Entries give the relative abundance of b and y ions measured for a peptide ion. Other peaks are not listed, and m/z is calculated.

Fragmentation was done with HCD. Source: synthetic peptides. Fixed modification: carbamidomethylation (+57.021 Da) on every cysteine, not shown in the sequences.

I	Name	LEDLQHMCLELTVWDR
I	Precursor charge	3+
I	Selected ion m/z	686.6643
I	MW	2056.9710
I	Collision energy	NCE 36
       m/e     height annotation
   175.119        100         y1
   243.134         59         b2
   476.225         56         y3
   575.294         57         y4
   599.304         17         b5
   676.341         98         y5
   730.345         25      y11++
   789.425         76         y6
   918.468         72         y7
  1027.434         52         b8
  1031.552         23         y8
  1191.583         63         y9
  1322.623         57        y10

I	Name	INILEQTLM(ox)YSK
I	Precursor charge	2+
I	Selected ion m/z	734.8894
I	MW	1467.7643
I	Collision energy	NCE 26
       m/e     height annotation
   147.113          5         y1
   228.134        100         b2
   234.145          9         y2
   341.218         64         b3
   397.208         14         y3
   454.302         10         b4
   508.242          1       y8++
   544.244         14         y4
   564.784          3       y9++
   583.345          6         b5
   621.326          9      y10++
   657.328         11         y5
   678.347          2      y11++
   711.404          3         b6
   758.375         21         y6
   812.451          3         b7
   886.434         32         y7
   925.535          2         b8
  1015.477         72         y8
  1072.571          2         b9
  1128.561         63         y9
  1235.634          1        b10
  1241.645         24        y10
  1322.666          1        b11
  1355.688          5        y11

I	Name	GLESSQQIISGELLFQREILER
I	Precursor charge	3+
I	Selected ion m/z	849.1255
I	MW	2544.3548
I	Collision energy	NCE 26
       m/e     height annotation
   171.113         40         b2
   175.119          6         y1
   300.155         16         b3
   387.187          9         b4
   472.270          2       y7++
   474.219          4         b5
   545.804          3       y8++
   602.278          5         b6
   602.346          4       y9++
   658.888          6      y10++
   723.409          2      y11++
   730.337          8         b7
   751.920         24      y12++
   795.436         56      y13++
   851.978        100      y14++
   908.520         68      y15++
   943.532          2         y7
   956.505          4         b9
   972.549         68      y16++
  1036.579         40      y17++
  1080.095         46      y18++
  1123.611         85      y19++
  1188.132         26      y20++

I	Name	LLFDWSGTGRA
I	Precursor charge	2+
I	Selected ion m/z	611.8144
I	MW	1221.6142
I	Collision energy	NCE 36
       m/e     height annotation
   227.175         36         b2
   246.156          1         y2
   303.178          4         y3
   367.683          1       y7++
   374.244          1         b3
   404.225          4         y4
   461.247         29         y5
   489.271          2         b4
   548.279         62         y6
   675.350          1         b5
   734.358        100         y7
   849.385         61         y8
   996.453         95         y9
  1109.537         12        y10

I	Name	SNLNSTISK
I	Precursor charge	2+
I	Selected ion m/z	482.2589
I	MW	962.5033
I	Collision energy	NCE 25
       m/e     height annotation
   147.113         11         y1
   202.082        100         b2
   234.145         32         y2
   315.166         16         b3
   325.179          1       y6++
   347.229          7         y3
   381.721          8       y7++
   429.209          3         b4
   438.743          6       y8++
   448.277         10         y4
   516.241          1         b5
   535.309         43         y5
   617.289          1         b6
   649.352         76         y6
   730.373          1         b7
   762.436         72         y7
   817.405          1         b8
   876.479          2         y8

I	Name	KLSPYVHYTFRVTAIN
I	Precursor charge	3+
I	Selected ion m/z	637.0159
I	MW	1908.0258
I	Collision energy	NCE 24
       m/e     height annotation
   133.061         65         y1
   242.186         11         b2
   246.145         11         y2
   317.182          4         y3
   329.218          3         b3
   413.235         31       b7++
   494.766         19       b8++
   545.290          9       b9++
   589.334          2         b5
   611.322         11      y10++
   688.403         17         b6
   696.875          4      b11++
   746.409          4      b12++
   790.915         19      y13++
   796.933          9      b13++
   820.468          5         y7
   825.462         13         b7
   832.451         51      b14++
   834.431         69      y14++
   888.993        100      b15++
   890.973         50      y15++
   921.515         15         y8
  1084.579         16         y9
  1221.637          3        y10

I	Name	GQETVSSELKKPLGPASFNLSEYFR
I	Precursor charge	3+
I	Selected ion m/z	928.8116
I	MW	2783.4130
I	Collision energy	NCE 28
       m/e     height annotation
   175.119         11         y1
   186.087         54         b2
   315.130         27         b3
   322.187          7         y2
   351.166          5       y5++
   416.178         22         b4
   485.251          9         y3
   515.246         13         b5
   602.278          5         b6
   614.293          7         y4
   665.825         16      y11++
   694.336          5      y12++
   701.325         28         y5
   799.404         30      y14++
   814.409         13         y6
   863.452         36      y15++
   927.499         17      y16++
   928.991         54      b18++
   984.041         21      y17++
  1048.562         10      y18++
  1075.521         18         y8
  1092.078         35      y19++
  1135.594        100      y20++
  1162.553         24         y9
  1185.129         32      y21++
  1187.627         16        b11
  1233.590         10        y10
  1235.652         31      y22++
  1300.174         22      y23++
  1330.643         33        y11
  1387.664         29        y12
  1454.785          6        b14
  1500.748          5        y13
  1597.801         69        y14